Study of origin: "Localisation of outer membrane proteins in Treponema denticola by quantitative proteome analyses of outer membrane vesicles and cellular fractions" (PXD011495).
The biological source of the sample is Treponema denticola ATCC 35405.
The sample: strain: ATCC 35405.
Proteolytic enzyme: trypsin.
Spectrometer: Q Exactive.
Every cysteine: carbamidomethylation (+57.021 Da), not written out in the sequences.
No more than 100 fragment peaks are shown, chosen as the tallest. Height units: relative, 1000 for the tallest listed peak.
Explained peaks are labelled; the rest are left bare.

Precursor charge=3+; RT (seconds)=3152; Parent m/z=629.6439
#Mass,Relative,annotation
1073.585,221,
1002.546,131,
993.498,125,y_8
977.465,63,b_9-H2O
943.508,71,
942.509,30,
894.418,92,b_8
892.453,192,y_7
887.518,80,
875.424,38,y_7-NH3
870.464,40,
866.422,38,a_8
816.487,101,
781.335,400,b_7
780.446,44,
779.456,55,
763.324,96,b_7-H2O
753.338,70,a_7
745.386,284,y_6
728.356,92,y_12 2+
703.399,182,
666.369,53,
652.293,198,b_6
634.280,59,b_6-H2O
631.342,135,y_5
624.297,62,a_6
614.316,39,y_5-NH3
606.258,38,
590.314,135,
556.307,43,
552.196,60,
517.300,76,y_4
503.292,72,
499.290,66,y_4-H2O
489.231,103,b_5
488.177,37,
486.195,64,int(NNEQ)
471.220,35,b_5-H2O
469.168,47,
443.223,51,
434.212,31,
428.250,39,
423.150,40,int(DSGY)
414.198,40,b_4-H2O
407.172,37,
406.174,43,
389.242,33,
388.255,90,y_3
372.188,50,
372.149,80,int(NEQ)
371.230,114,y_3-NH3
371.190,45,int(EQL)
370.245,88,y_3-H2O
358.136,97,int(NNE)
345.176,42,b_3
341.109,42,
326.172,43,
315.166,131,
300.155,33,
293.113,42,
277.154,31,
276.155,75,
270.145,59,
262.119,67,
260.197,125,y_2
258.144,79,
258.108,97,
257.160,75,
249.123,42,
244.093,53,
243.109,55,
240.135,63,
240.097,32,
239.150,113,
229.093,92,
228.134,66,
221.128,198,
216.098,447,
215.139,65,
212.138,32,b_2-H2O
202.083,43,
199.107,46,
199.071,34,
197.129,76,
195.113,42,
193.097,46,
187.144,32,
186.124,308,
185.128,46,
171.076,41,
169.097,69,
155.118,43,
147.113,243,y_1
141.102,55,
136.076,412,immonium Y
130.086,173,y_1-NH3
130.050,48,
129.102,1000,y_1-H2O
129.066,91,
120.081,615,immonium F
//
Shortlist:
1. KTDSGYEITFNNEQLK [0.99]
Formula: C82H127N21O30 | Mass error: +2.2 ppm | Cleavages seen: 13 of 15 | Species: Treponema denticola | Order taken from the database: K1-D3